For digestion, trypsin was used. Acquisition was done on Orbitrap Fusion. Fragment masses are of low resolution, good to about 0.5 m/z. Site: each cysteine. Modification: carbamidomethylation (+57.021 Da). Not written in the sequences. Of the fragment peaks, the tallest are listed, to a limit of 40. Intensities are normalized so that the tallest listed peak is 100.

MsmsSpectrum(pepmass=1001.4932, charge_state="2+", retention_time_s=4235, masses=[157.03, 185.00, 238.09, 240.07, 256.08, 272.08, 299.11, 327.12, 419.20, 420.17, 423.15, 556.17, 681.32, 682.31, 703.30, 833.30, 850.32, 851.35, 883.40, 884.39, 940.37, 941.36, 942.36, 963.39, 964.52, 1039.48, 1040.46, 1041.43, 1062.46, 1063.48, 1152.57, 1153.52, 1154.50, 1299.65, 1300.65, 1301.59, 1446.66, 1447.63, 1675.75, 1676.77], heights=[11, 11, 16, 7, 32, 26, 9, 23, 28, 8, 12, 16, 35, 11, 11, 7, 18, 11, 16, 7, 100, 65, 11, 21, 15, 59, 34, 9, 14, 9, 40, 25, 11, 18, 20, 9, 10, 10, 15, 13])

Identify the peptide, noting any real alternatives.
SPAAGGDFFLVGSDYVFPR, very strong, 99%

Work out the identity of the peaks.
| m/z | ion |
|---|---|
| 272.08 | y_2 |
| 419.20 | y_3 |
| 681.32 | y_5 |
| 883.40 | y_7 |
| 940.37 | y_8 |
| 1039.48 | y_9 |
| 1152.57 | y_10 |
| 1299.65 | y_11 |
| 1446.66 | y_12 |
| 1675.75 | y_15 |
| 185.00 | b_2 |
| 256.08 | b_3 |
| 327.12 | b_4 |
| 556.17 | b_7 |
| 703.30 | b_8 |
| 850.32 | b_9 |
| 963.39 | b_10 |
| 1062.46 | b_11 |
| 238.09 | b_3-H2O |
| 423.15 | b_6-H2O |
| 833.30 | b_9-NH3 |
| 299.11 | a_4 |
| 157.03 | a_2 or y_1-H2O |
| 420.17 | y_3 M+1 |
| 682.31 | y_5 M+1 |
| 851.35 | b_9 M+1 |
| 884.39 | y_7 M+1 |
| 941.36 | y_8 M+1 |
| 964.52 | b_10 M+1 |
| 1040.46 | y_9 M+1 |
| 1063.48 | b_11 M+1 |
| 1153.52 | y_10 M+1 |
| 1447.63 | y_12 M+1 |
| 1676.77 | y_15 M+1 |

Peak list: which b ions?
b2, b3, b4, b7, b8, b9, b10 and b11.

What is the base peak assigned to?
Ion y_8 is the peak at m/z 940.37: the last 8 residues (GSDYVFPR), charge 1+.